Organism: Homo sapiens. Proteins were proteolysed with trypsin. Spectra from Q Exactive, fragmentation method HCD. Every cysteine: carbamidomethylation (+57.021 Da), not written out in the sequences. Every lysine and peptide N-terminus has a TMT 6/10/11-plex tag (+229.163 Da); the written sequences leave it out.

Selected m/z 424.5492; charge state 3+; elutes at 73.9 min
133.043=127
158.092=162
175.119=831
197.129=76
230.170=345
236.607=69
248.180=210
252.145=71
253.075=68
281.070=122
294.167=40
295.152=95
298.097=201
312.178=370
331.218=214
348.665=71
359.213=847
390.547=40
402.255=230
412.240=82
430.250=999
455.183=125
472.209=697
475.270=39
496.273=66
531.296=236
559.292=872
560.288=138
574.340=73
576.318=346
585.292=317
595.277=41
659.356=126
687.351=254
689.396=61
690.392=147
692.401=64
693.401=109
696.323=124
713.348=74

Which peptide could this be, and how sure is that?
EAEQLCHR (confidence 99%)

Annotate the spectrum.
ion	m/z
y1	175.12
y2	312.18
y3	472.21
y3++	236.61
y4	585.29
y5	713.35
b1	359.21
b2	430.25
b3	559.29
b4	687.35
y1-NH3	158.09
y2-H2O	294.17
y2-NH3	295.15
y3-NH3	455.18
y5-NH3	696.32
y5-NH3++	348.67
b2-H2O	412.24
a1	331.22
a2	402.26
a3	531.30
a4	659.36
internal-CH	298.10
immonium C(cam)	133.04
tag ion	230.17

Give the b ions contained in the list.
b1, b2, b3 and b4.

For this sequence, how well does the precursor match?
A theoretical m/z of 424.5503 puts the error at -2.6 ppm.